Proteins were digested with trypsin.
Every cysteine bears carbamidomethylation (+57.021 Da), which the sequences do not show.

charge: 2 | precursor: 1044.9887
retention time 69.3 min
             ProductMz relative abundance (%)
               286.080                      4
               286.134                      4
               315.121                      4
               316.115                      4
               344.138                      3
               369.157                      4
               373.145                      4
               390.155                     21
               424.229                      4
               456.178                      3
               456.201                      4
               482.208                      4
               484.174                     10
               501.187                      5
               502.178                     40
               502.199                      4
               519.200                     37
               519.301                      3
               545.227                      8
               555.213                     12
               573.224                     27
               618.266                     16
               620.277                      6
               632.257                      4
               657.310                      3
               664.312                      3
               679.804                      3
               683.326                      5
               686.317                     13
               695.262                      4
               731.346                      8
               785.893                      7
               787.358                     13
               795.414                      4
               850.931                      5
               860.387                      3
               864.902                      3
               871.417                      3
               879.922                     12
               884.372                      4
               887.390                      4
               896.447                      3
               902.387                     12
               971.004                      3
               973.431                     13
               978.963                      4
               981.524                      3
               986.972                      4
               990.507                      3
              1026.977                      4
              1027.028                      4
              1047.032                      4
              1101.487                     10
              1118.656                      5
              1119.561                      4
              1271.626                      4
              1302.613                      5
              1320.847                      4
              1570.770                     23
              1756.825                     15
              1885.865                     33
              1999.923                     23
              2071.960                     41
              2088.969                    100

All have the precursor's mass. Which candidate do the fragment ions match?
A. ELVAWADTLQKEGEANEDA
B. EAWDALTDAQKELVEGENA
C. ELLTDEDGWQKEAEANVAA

B: EAWDALTDAQKELVEGENA. Matches (b and y ions) = 4 for A, 19 for B and 1 for C.

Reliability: very strong, 99%
Explained peaks:
  316.115 y3-NH3
  369.157 b3-H2O
  390.155 y4
  484.174 b4-H2O
  501.187 y5-H2O
  502.178 y5-NH3
  502.199 b4
  519.200 y5
  555.213 b5-H2O
  573.224 b5
  618.266 y6
  679.804 b12²⁺
  686.317 b6
  731.346 y7
  785.893 b14²⁺
  787.358 b7
  860.387 y8
  884.372 b8-H2O
  902.387 b8
  973.431 b9
  1101.487 b10
  1302.613 y12
  1570.770 b14
  1756.825 b16
  1885.865 b17
  1999.923 b18
  2088.969 precursor